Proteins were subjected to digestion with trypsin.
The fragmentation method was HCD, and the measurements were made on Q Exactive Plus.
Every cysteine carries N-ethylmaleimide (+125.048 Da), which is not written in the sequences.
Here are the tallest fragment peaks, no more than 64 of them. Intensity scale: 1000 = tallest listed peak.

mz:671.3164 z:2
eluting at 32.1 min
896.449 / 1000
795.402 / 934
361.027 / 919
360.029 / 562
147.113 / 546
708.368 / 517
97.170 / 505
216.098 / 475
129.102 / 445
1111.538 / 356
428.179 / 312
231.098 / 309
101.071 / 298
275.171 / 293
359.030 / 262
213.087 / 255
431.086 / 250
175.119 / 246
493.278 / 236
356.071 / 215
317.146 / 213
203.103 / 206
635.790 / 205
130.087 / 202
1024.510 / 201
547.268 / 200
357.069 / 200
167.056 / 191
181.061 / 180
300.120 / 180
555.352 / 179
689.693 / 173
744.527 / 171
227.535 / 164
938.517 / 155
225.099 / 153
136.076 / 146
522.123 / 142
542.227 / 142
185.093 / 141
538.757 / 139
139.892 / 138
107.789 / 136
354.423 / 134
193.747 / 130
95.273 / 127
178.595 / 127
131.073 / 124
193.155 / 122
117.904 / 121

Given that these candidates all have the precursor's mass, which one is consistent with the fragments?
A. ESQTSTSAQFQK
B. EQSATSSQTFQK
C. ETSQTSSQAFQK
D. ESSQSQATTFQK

C, namely ETSQTSSQAFQK. The matched b and y ions number 4 for A, 2 for B, 9 for C and 2 for D.

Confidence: 99%
Peak identities:
- 101.07: Imm-Q
- 129.10: y_1-H2O
- 130.09: y_1-NH3
- 147.11: y_1
- 203.10: a_2
- 213.09: b_2-H2O
- 216.10: internal SQ
- 231.10: b_2
- 275.17: y_2
- 300.12: b_3-H2O
- 317.15: internal TSQ
- 428.18: b_4-H2O
- 493.28: y_4
- 547.27: y_10-H2O²⁺
- 708.37: y_6
- 795.40: y_7
- 896.45: y_8
- 1024.51: y_9
- 1111.54: y_10